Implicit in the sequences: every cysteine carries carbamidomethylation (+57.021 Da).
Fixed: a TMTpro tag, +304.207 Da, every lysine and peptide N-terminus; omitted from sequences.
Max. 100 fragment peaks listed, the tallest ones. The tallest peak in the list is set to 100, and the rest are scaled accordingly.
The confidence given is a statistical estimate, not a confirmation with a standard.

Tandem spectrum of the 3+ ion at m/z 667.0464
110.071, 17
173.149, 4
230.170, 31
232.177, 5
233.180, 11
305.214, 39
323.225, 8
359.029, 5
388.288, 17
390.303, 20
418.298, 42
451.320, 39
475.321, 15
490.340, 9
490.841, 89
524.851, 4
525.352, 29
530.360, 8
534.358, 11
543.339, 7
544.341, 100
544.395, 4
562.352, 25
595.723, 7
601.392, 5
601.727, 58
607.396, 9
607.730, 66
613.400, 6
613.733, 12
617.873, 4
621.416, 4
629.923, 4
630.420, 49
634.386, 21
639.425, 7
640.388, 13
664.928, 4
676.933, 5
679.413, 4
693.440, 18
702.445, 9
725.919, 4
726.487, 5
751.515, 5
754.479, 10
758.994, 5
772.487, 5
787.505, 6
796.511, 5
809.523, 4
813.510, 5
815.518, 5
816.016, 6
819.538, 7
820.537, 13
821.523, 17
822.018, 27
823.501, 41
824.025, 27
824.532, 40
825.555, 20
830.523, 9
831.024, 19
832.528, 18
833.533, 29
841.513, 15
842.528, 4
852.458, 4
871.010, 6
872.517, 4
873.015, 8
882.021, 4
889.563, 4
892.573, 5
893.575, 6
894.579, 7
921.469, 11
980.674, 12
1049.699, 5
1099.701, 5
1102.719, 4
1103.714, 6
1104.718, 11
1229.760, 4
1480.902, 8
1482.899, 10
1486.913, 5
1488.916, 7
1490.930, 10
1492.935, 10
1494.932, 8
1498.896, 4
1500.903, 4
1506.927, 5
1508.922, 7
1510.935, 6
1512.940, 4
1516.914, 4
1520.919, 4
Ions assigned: cleaved tag (305.214); a1 (390.303); b1 (418.298); y1 (451.320); b2 (475.321); y3++ (490.841); y4-H3PO4++ (525.352); b3-H3PO4 (544.341); y6-H3PO4++ (630.420); precursor-H3PO4+++ (634.386); y6++ (679.413); b8-H3PO4++ (725.919); b5-H3PO4 (754.479); b5 (852.458); b6-H3PO4 (921.469); y3 (980.674); y4-H3PO4 (1049.699)
Hits: {"IGS(+79.97)PLS(+79.97)PKK": "99%"}
Modified residues: phosphorylation on S3 and phosphorylation on S6
Share of listed intensity explained: 35%
Measured neutral mass: 1998.117 Da

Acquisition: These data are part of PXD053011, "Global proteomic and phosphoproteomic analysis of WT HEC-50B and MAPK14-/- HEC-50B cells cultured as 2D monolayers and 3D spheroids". The sample originates from Homo sapiens. Sample details: strain: HEC-50B; material: cells; time: 12 days culture; extract: phosphopeptides (Fe-NTA enrichment); mixed conditions: wild type and MAPK14 knockout, 2D monolayer and 3D spheroid; fraction: 1. Cleavage enzyme: trypsin. Setup: Orbitrap Exploris 480, HCD.